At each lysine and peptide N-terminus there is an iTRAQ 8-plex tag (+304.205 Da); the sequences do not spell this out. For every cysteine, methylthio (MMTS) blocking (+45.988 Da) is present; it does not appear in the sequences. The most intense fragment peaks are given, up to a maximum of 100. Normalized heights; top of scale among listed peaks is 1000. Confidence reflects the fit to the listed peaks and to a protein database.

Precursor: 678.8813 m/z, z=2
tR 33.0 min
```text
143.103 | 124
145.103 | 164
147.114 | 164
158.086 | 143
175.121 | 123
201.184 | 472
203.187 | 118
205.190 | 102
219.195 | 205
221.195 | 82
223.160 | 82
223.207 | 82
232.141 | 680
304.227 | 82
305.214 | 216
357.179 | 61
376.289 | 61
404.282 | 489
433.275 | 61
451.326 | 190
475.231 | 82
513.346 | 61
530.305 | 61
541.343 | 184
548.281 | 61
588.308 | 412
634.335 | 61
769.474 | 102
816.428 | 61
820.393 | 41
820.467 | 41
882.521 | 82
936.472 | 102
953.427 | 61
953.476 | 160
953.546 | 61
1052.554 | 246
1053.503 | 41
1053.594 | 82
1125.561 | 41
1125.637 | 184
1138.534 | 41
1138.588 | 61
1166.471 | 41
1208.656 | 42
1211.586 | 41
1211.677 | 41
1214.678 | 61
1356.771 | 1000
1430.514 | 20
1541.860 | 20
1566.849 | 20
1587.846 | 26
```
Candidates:
#1 VHIDIGADGR | confident, 99%
PTMs: only the fixed ones; Molecular formula: C51[13C]7H97N18[15N]O18; Theoretical neutral mass: 1355.7464 Da; Error: +1.2 ppm; Backbone bonds with an ion: 6 of 9; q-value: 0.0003; Organism: Homo sapiens; Order not fixed by the main ion series: I3-D4, G6-D8
Matched peaks: y1 175.12, y2 232.14, cleaved tag 305.21, internal-DIGA 357.18, a1 376.29, b1 404.28, y5 475.23, a2 513.35, b2 541.34, y6 588.31, y8 816.43, b5 882.52, y9-NH3 936.47, y9 953.48, b8 1125.64

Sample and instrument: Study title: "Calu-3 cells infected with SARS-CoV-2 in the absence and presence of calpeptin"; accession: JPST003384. Sample: Homo sapiens. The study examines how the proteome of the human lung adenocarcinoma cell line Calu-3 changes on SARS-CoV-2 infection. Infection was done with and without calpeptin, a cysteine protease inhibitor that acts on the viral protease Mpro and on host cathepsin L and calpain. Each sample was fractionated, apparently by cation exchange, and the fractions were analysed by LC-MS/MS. Digestion was done with trypsin. Which instrument? TripleTOF 5600.